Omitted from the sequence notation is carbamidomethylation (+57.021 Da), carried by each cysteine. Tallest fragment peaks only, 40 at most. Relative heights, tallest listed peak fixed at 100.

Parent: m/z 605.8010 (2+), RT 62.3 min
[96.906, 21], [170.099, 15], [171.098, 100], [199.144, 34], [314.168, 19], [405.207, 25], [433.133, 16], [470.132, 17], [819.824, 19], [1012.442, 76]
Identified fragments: 405.207 [y4], 1012.442 [y9], 199.144 [b2], 314.168 [b3]
Putative IDs: {"VVDEYSLNSGK": 0.90}
Modifications: none | Mass error: -0.2 ppm | Explained intensity: 45% | Bonds covered: 3 of 10 | Source protein: Hexokinase-1 (Hk1, P05708) | Neutral mass: 1209.587 Da | Residues whose order the peaks leave open: E4-L7, N8-K11

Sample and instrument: Species: Rattus norvegicus. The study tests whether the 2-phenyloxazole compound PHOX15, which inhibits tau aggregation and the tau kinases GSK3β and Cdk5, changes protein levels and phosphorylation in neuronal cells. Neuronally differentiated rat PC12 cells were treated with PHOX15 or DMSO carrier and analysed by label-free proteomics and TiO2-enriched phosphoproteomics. Proteins were cut into peptides with trypsin. Instrument for these spectra: Q Exactive.